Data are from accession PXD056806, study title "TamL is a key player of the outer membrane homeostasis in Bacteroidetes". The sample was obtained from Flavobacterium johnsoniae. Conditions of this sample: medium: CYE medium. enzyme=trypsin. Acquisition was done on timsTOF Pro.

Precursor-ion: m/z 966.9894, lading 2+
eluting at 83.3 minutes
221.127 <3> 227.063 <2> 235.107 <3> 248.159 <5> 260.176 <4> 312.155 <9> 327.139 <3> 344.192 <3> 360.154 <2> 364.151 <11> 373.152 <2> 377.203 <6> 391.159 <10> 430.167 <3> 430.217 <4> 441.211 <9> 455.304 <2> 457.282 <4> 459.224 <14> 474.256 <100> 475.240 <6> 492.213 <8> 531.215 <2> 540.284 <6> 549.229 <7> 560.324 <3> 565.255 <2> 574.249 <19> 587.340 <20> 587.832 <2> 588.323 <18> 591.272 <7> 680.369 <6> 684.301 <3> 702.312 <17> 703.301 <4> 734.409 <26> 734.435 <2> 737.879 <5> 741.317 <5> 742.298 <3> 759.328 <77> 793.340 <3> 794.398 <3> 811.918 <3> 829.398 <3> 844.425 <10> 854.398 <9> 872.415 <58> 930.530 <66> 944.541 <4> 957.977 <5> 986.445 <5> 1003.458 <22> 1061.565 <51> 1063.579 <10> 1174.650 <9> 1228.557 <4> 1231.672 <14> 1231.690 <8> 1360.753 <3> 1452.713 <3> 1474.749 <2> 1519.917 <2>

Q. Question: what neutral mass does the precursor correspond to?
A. 1931.964 Da [(m/z − 1.00728) × 2].

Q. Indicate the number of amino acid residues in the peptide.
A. Residues: 17.

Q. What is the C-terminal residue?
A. K = lysine.

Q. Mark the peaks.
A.
  474.26 y4+
  759.33 b7+
  930.53 y8+
  872.42 b8+
  1061.57 y9+
  734.41 y6+
  1003.46 b9+
  587.34 y5+
  574.25 b5+
  702.31 b6+
  1231.67 y11+
  459.22 b4+
  364.15 TFD internal
  844.43 a8+
  391.16 FDQ internal
  312.16 b3+
  441.21 b4-H2O+
  1174.65 y10+
  854.40 b8-H2O+
  680.37 y12++
  475.24 MPVF internal
  377.20 y3+
  957.98 precursor-H2O++
  737.88 y13++
  248.16 y2+
  741.32 b7-H2O+
  457.28 PVFI internal
  684.30 b6-H2O+
  742.30 b7-NH3+
  1474.75 y13+
  587.83 y10++

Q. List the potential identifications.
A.
#1 [Gln->pyro-Glu]-QVTFDQGIMPVFIPETK (confidence 99%)